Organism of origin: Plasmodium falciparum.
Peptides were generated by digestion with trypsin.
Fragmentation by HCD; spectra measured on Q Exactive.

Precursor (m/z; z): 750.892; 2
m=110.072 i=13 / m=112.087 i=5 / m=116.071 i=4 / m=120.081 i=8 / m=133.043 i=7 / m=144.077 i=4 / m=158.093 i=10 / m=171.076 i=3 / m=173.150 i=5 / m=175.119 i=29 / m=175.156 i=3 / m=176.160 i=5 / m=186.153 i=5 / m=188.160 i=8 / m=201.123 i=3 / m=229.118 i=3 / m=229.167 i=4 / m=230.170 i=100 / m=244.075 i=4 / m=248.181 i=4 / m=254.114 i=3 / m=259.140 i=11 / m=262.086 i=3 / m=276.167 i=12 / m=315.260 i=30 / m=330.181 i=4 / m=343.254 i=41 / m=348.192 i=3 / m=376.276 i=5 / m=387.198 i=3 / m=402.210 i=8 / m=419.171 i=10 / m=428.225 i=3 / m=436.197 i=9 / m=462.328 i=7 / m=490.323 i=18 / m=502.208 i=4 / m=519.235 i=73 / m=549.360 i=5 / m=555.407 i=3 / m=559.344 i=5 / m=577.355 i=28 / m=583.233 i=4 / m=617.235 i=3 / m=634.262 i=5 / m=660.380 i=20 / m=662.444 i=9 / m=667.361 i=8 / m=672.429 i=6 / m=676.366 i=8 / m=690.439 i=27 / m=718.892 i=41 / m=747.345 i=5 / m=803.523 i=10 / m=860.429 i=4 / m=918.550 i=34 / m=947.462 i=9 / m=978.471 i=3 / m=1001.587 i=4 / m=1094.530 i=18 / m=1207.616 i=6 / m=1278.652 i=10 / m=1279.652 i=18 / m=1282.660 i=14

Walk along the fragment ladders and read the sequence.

The precursor is at m/z 750.892, its charge is 2+, and its neutral mass is 1499.769 Da.

Reading from the C-terminal end, the y series starts at water plus a proton (19.018):
y1 175.119: +156.101 = R
y2 276.167: +101.048 = T
y3 436.197: +160.030 = C(+57.02)
y4 583.233: +147.036 = M(+15.99)
From: last y ion; to: whole peptide (MH+); difference: 917.54 = a gap that this step does not resolve

b ladder as read from the N-terminus, with a proton (1.007) as the base:
b1 343.254: +342.247 = L/I with the terminal +229.16
b2 490.323: +147.069 = F
b3 577.355: +87.032 = S
b4 690.439: +113.084 = L/I
b5 803.523: +113.084 = L/I
b6 918.550: +115.027 = D

The sequence assigned to this spectrum is (tmt)-LFSLLDM(ox)C(cam)TR, and its computed mass is 1499.768 Da. Caveat: nothing in these steps tells L from I.

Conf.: 99%
Peak assignments:
112.087: imm. R-17
120.081: imm. F
133.043: imm. C(cam)
158.093: y1-17
175.119: y1
230.170: whole tag
259.140: y2-17
276.167: y2
315.260: a1
330.181: internal FSL-18
343.254: b1
348.192: internal FSL
419.171: y3-17
436.197: y3
462.328: a2
490.323: b2
519.235: y4-64
549.360: a3
559.344: b3-18
577.355: b3
583.233: y4
634.262: y5-64
662.444: a4
672.429: b4-18
690.439: b4
718.892: parent-64^2
747.345: y6-64
803.523: b5
860.429: y7-64
918.550: b6
947.462: y8-64
1001.587: b7-64
1094.530: y9-64
1207.616: b8-18